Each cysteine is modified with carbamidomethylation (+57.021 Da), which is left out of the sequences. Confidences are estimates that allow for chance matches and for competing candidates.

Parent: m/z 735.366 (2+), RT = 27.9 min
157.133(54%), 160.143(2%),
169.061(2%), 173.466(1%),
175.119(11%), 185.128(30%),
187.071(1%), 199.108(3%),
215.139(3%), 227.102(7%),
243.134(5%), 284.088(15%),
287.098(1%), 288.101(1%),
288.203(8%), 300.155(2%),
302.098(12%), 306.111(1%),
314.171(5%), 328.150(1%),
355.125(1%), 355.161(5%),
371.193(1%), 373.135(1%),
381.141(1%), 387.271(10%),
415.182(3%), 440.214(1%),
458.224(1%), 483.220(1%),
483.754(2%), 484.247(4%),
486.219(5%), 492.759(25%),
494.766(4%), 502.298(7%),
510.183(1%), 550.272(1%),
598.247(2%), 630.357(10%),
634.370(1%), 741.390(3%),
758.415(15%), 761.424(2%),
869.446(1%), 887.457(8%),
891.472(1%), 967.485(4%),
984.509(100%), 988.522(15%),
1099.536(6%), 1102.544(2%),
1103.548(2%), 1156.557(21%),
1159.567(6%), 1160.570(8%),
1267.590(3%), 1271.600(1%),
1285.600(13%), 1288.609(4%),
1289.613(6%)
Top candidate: ALEGDPEQQDVIR
Confidence in the match: 0.99
Formula: C61H100N18O24
Calculated monoisotopic mass: 1468.7158 Da
Intensity explained: 86%
Assigned peaks:
157.133(54%) a2, 160.143(2%) ?,
169.061(2%) internal EG-H2O, 173.466(1%) ?,
175.119(11%) y1, 185.128(30%) b2,
187.071(1%) internal EG, 199.108(3%) internal PE-CO,
215.139(3%) internal LE-CO, 227.102(7%) internal PE,
243.134(5%) internal LE, 284.088(15%) internal EGD-H2O,
287.098(1%) ?, 288.101(1%) ?,
288.203(8%) y2, 300.155(2%) internal LEG,
302.098(12%) internal EGD, 306.111(1%) ?,
314.171(5%) b3, 328.150(1%) ?,
355.125(1%) ?, 355.161(5%) internal PEQ,
371.193(1%) b4, 373.135(1%) ?,
381.141(1%) ?, 387.271(10%) y3,
415.182(3%) internal LEGD, 440.214(1%) ?,
458.224(1%) a5, 483.220(1%) internal PEQQ,
483.754(2%) y8-H2O^2, 484.247(4%) y8-NH3^2,
486.219(5%) b5, 492.759(25%) y8^2,
494.766(4%) ?, 502.298(7%) y4,
510.183(1%) ?, 550.272(1%) y9^2,
598.247(2%) internal PEQQD, 630.357(10%) y5,
634.370(1%) ?, 741.390(3%) y6-NH3,
758.415(15%) y6, 761.424(2%) ?,
869.446(1%) y7-H2O, 887.457(8%) y7,
891.472(1%) ?, 967.485(4%) y8-NH3,
984.509(100%) y8, 988.522(15%) ?,
1099.536(6%) y9, 1102.544(2%) ?,
1103.548(2%) ?, 1156.557(21%) y10,
1159.567(6%) ?, 1160.570(8%) ?,
1267.590(3%) y11-H2O, 1271.600(1%) ?,
1285.600(13%) y11, 1288.609(4%) ?,
1289.613(6%) ?

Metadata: The peptides result from digestion with trypsin. Spectra were acquired by HCD fragmentation; the instrument was Orbitrap Fusion.